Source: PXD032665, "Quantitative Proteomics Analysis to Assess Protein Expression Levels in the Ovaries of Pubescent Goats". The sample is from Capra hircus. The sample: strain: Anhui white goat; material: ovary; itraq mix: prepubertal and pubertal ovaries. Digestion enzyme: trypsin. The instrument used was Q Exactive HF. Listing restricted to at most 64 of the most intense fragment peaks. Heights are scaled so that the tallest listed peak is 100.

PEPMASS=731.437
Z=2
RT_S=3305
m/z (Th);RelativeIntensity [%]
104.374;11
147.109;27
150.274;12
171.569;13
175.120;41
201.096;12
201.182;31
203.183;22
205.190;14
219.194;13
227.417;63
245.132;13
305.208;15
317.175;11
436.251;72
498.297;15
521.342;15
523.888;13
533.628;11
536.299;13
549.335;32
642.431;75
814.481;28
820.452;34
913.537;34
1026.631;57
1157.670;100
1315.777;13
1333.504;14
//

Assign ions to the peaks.
- 175.120: y1
- 436.251: b1
- 521.342: a2
- 549.335: b2
- 642.431: y5
- 814.481: y7
- 820.452: b5
- 913.537: y8
- 1026.631: y9
- 1157.670: b8-17

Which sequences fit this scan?
1. [+304.2054]-MLVGDIIQIR - 0.98

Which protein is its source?
Dedicator of cytokinesis protein 2 (A0A8C2RHE2), residues 375 to 384 (other genes whose proteins hold it: 3).

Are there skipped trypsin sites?
No, none.

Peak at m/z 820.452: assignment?
m/z 820.452 represents b5, namely the first 5 residues (MLVGD), charge 1+.